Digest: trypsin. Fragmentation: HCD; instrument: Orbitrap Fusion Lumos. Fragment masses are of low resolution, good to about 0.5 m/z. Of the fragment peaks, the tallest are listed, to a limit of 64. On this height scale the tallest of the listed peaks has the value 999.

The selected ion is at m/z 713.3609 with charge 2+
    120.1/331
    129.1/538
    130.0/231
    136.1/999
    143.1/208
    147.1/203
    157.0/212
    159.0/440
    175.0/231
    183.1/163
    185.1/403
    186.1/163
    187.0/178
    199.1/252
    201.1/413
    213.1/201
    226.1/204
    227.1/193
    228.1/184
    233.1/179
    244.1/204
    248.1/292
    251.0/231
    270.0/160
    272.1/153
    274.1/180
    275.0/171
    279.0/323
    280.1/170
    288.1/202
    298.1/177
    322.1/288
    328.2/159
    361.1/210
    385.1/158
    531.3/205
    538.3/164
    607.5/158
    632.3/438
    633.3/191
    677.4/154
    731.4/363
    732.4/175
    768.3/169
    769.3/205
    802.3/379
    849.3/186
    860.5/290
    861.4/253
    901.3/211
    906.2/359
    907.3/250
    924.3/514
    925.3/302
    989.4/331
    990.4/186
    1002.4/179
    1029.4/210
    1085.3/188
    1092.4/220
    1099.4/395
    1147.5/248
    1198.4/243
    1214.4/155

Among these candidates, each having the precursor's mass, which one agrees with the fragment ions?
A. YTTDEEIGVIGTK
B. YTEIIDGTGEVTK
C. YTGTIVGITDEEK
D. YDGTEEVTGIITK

Final answer: D, YDGTEEVTGIITK. Totals of matched b and y ions: 4 for A, 2 for B, 3 for C and 10 for D.

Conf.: 99%
Explained peaks:
129.1: y1-H2O+
147.1: y1+
248.1: y2+
251.0: a2+
279.0: b2+
361.1: y3+
531.3: y5+
632.3: y6+
633.3: y6+ isotope
731.4: y7+
732.4: y7+ isotope
860.5: y8+
989.4: y9+
990.4: y9+ isotope
1147.5: y11+